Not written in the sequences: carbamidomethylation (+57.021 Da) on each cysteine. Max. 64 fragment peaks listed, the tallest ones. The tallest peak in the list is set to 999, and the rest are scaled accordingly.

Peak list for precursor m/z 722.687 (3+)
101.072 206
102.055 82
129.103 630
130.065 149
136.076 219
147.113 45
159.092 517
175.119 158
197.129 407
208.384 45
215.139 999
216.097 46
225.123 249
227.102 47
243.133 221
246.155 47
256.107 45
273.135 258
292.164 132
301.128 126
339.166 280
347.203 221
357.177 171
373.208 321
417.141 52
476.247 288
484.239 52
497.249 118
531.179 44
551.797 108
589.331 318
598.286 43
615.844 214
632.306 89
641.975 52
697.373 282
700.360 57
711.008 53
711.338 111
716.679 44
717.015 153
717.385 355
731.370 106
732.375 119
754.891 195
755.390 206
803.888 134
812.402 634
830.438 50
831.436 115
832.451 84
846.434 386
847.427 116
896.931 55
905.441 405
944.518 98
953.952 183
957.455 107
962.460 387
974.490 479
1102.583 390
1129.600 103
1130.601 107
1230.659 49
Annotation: 175.119 (y1 +R), 246.155 (y2 +A), 347.203 (y3 +T), 476.247 (y4 +E), 589.331 (y5 +L), 717.385 (y6 +Q), 846.434 (y7 +E), 974.490 (y8 +Q), 1102.583 (y9 +K), 551.797 (y9 2+), 615.844 (y10 2+ +K), 697.373 (y11 2+ +Y), 754.891 (y12 2+ +D), 812.402 (y13 2+ +D), 905.441 (y14 2+ +W), 962.460 (y15 2+ +N), 641.975 (y15 3+), 243.133 (b2 +EL), 357.177 (b3 +N), 700.360 (y6-NH3), 957.455 (y8-NH3), 803.888 (y13-NH3 2+), 896.931 (y14-NH3 2+), 953.952 (y15-NH3 2+), 225.123 (b2-H2O), 339.166 (b3-H2O), 102.055 (a1), 215.139 (a2), 716.679 (p-H2O 3+), 717.015 (p-NH3 3+), 273.135 (int. NW-CO), 292.164 (int. YK), 301.128 (int. NW), 417.141 (int. WDD), 101.072 (imm Q), 136.076 (imm Y), 159.092 (imm W), 755.390 (y12 2+ M+1)
Candidate: ELNWDDYKKQEQLETAR
Conf.: 0.99
Modifications: none
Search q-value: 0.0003
Protein: Glycerol-3-phosphate dehydrogenase, mitochondrial (GPD2, P43304)
Position in protein: 580-596
Taxon: Homo sapiens
Measured neutral mass: 2165.039 Da
Residues the ladder does not order: E1-L2
Another precursor seems to contribute: VSQGQLVVMQPEK, 2+, precursor 721.89. Ions: 147.113 (y1), 373.208 (y3), 632.306 (y5), 731.370 (y6), 830.438 (y7)

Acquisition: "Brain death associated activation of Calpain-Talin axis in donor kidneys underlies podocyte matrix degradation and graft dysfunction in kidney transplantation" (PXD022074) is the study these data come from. The sample is from Homo sapiens. Sample details: run type: fraction series; material: kidney cortex biopsy, pooled; fraction: gel slice 10. Digested with trypsin. The data come from Q Exactive HF.